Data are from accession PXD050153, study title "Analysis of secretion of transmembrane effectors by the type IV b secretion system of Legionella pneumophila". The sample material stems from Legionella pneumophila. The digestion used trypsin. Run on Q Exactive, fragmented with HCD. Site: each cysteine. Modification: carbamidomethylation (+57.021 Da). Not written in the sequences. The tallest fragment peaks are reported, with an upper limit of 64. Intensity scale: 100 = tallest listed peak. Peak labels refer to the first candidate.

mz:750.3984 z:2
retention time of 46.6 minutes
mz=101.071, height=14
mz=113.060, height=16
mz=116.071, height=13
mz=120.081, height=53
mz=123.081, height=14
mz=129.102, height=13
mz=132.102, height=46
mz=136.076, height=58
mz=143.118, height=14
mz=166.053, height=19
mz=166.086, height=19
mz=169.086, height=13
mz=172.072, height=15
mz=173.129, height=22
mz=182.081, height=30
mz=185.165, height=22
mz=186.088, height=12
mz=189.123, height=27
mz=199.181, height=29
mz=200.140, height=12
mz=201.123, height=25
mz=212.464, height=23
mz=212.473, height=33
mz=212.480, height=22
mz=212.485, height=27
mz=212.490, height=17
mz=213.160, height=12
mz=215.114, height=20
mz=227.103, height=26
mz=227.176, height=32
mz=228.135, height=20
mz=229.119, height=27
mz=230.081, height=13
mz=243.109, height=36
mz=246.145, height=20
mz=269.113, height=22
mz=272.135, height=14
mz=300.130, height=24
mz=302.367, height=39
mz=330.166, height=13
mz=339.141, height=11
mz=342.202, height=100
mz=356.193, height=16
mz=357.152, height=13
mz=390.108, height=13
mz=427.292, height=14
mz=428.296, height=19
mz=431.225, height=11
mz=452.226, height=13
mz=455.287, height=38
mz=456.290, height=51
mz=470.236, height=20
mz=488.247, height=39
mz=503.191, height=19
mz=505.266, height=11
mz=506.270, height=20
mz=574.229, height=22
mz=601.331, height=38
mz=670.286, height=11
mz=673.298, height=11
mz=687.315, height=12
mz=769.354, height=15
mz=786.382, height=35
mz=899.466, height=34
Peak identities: [(132.102, "y1"), (189.123, "y2"), (246.145, "y3"), (431.225, "y6"), (488.247, "y7"), (601.331, "y8"), (213.160, "b2"), (786.382, "b7"), (899.466, "b8"), (228.135, "y3-18"), (769.354, "b7-17"), (185.165, "a2")]
Candidate peptides: {"VINCDLAIIGGGAGGL": 0.98}
Modifications: only the fixed ones | Theoretical neutral mass: 1498.7814 Da | Precursor error: +0.6 ppm | Matched intensity: 21% | Bond coverage: 8 of 15 | Measured neutral mass: 1498.782 Da | Cleavage: one end was not made by the enzyme | Residues the ladder does not order: V1-I2, N3-A7, G11-A13